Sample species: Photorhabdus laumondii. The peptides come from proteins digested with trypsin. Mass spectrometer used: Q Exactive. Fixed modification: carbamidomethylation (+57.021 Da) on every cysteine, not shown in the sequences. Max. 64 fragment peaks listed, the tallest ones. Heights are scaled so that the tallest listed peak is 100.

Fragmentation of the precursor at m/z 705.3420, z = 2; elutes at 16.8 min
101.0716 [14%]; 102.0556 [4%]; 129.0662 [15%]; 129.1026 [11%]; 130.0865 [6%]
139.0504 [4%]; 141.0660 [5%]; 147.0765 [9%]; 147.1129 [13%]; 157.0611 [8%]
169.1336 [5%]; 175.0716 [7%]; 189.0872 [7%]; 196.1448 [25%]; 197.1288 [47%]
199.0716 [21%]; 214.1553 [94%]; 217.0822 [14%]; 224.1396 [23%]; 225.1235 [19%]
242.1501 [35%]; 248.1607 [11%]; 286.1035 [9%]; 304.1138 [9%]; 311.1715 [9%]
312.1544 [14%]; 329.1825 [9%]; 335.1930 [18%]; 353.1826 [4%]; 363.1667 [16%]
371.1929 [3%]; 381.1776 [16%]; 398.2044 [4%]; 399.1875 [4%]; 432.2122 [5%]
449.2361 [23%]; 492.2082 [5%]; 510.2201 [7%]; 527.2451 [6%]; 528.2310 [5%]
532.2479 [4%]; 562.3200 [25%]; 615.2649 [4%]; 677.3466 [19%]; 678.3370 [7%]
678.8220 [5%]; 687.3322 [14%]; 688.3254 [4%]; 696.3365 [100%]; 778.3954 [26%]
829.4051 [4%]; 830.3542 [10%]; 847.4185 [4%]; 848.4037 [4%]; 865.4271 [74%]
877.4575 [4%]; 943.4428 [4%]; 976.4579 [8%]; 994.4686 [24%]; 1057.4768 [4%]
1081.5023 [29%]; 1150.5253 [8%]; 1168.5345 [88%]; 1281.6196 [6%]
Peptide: QLSSESTDLNSTK [confident, 99%]
Modifications: none | Monoisotopic mass: 1408.6682 Da | Precursor mass error: +0.9 ppm | Explained intensity: 82% | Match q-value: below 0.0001 | Protein match: Biopolymer transport protein ExbB (exbB, A0A6L9JJZ6) | Protein positions: 187-199 | Species: Photorhabdus laumondii | Measured neutral mass: 1408.669 Da | Order not shown by the fragments: none
Matched peaks: a(1) = 101.0716, immonium E = 102.0556, y(1)-H2O = 129.1026, y(1)-NH3 = 130.0865, int. SS-CO = 147.0765, y(1) = 147.1129, int. SS-H2O = 157.0611, int. SS = 175.0716, int. ST = 189.0872, int. SE-H2O = 199.0716, a(2) = 214.1553, int. SE = 217.0822, b(2)-H2O = 224.1396, b(2)-NH3 = 225.1235, b(2) = 242.1501, y(2) = 248.1607, int. SSE-H2O = 286.1035, int. SSE = 304.1138, b(3)-H2O = 311.1715, b(3)-NH3 = 312.1544, b(3) = 329.1825, y(3) = 335.1930, b(4)-H2O = 398.2044, b(4)-NH3 = 399.1875, y(4)-NH3 = 432.2122, y(4) = 449.2361, b(5)-H2O = 527.2451, b(5)-NH3 = 528.2310, y(10)-H2O^2+ = 532.2479, y(5) = 562.3200, b(6)-NH3 = 615.2649, y(6) = 677.3466, parent-H2O^2+ = 696.3365, y(7) = 778.3954, b(8)-H2O = 830.3542, y(8)-H2O = 847.4185, y(8)-NH3 = 848.4037, y(8) = 865.4271, b(9)-H2O = 943.4428, y(9)-H2O = 976.4579, y(9) = 994.4686, b(10)-H2O = 1057.4768, y(10) = 1081.5023, y(11)-H2O = 1150.5253, y(11) = 1168.5345, y(12) = 1281.6196